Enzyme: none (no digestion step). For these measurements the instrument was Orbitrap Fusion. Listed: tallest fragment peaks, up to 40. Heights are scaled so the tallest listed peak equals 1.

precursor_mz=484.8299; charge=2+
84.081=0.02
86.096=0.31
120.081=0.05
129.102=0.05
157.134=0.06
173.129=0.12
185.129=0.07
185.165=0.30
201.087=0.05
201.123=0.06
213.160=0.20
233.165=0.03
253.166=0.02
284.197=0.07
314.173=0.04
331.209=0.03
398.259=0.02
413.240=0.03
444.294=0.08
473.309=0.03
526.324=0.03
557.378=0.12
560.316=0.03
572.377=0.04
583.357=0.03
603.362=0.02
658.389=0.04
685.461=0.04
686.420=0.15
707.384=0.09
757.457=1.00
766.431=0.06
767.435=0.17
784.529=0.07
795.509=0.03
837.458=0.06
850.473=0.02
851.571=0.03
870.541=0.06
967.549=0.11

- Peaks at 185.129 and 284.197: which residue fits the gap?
  Peak-to-peak difference 99.068; matches valine (V), residue mass 99.068.

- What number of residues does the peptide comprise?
  Length: 9 residues.

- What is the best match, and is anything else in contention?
  ALVLVLNKV, 99%

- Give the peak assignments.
  473.309: y4; 572.377: y5; 685.461: y6; 784.529: y7; 185.129: b2; 284.197: b3; 851.571: b8; 157.134: a2; 84.081: Imm-K-NH3; 86.096: Imm-L/I

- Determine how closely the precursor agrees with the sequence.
  The theoretical m/z is 484.8288, which gives an error of +2.3 ppm.

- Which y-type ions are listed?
  y4, y5, y6 and y7.